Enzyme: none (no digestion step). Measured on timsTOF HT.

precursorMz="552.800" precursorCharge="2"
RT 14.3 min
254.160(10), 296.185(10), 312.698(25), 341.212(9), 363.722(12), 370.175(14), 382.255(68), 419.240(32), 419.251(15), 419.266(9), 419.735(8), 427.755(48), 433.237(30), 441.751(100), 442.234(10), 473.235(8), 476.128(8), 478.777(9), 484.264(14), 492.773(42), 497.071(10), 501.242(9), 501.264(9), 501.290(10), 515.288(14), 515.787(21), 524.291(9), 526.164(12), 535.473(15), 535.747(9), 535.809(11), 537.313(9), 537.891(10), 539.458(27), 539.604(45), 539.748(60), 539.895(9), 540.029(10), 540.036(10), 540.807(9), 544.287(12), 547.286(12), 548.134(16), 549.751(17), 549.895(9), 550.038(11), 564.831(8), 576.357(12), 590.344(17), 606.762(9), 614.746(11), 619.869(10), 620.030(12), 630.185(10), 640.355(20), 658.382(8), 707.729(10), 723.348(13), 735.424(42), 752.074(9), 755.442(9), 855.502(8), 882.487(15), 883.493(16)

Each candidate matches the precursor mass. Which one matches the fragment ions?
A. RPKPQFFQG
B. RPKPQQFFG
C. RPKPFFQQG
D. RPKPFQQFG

Best fit: B
The number of matched b and y ions is 4 for A, 8 for B, 4 for C and 6 for D.

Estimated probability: 95%
Identified fragments: y3 (370.175); y6 (723.348); b2 (254.160); b3 (382.255); b6 (735.424); b7 (882.487); b7²⁺ (441.751); b8²⁺ (515.288); b5-NH3 (590.344); b7-NH3²⁺ (433.237); prec-NH3²⁺ (544.287); internal-PQQF (501.242); b7 isotope (883.493)